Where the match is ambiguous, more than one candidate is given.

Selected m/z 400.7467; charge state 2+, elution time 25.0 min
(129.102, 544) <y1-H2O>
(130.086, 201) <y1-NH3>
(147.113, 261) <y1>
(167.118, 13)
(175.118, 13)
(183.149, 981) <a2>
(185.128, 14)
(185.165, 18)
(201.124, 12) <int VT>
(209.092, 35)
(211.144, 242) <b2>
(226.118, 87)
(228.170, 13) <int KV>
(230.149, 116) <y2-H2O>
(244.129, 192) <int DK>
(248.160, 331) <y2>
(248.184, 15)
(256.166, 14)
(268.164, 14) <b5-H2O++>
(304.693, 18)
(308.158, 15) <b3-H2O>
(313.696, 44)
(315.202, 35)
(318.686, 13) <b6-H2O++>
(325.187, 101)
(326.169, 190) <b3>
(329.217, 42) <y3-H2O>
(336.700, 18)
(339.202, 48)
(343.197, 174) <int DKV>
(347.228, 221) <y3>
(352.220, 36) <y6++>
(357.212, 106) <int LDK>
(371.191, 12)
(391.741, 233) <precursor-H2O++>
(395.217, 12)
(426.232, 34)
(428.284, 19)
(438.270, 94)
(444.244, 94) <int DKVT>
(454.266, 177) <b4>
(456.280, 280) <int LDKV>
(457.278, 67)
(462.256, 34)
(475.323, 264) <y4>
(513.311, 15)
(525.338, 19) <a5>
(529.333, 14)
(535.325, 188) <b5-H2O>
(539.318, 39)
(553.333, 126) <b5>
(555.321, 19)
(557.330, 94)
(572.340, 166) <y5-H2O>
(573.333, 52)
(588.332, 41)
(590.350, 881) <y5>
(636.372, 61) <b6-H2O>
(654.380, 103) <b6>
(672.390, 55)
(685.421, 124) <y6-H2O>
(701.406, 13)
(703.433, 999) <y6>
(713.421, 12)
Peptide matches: {"PLDKVTK": 0.99}
Calculated monoisotopic mass: 799.4804 Da
Precursor mass error: -1.9 ppm
Cleavages seen: 6 of 6
Residues whose order the peaks leave open: none

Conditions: Sample: Homo sapiens. The protease used was trypsin. Fragmentation technique: HCD.